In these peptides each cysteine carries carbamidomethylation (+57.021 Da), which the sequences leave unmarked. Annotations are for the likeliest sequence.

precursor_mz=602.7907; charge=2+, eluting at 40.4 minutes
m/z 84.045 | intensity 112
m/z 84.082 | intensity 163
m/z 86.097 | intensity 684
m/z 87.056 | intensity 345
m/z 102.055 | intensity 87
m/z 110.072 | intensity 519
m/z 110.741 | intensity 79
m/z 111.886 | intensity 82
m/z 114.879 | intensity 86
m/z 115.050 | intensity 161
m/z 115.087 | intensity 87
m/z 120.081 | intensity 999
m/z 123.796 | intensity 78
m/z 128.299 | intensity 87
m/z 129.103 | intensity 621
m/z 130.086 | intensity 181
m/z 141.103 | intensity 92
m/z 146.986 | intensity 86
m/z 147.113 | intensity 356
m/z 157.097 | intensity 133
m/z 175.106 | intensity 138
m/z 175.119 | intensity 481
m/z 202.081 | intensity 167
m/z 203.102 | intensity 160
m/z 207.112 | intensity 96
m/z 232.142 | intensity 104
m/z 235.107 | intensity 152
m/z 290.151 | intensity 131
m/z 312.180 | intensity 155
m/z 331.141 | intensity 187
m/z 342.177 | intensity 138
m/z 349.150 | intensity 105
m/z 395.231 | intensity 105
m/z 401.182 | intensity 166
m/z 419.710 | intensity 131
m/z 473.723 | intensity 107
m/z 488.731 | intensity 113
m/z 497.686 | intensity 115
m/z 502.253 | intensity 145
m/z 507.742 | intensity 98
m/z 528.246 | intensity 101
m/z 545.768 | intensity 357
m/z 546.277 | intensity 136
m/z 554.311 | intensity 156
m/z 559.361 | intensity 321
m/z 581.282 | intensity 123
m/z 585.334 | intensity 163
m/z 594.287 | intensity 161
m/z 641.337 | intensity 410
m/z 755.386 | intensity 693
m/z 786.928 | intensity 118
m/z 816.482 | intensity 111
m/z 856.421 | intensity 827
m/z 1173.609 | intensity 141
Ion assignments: 120.081 is immonium F, 856.421 is y7, 755.386 is y6, 86.097 is immonium L/I, 110.072 is immonium H, 175.119 is y1, 641.337 is y5, 545.768 is y9²⁺, 87.056 is a1, 331.141 is b3-H2O, 202.081 is b2, 115.050 is b1, 594.287 is precursor-NH3²⁺, 554.311 is y4, 312.180 is y2, 235.107 is SF internal, 502.253 is y8²⁺, 419.710 is y7-H2O²⁺, 84.045 is immonium E-H2O, 349.150 is b3, 207.112 is SF-CO internal, 102.055 is immonium E
Plausible peptides:
1) [Carbamyl]-ASFTNSELHR 0.99
Calculated monoisotopic mass: 1203.5632 Da
Intensity explained: 60%
Backbone bonds with an ion: 8 of 9
Source protein: Tyrosine-protein phosphatase non-receptor type 23 (PTPN23, Q9H3S7)
Position in protein: 508-517

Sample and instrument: Organism(s): Homo sapiens. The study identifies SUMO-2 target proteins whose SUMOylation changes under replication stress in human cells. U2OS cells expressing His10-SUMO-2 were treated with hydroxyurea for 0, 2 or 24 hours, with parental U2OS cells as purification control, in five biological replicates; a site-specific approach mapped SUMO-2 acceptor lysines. Recorded for this sample: strain: U2OS; extract: His10-SUMO-2 conjugate purification (denaturing). Proteins were subjected to digestion with trypsin. The technique used to fragment the peptides was HCD.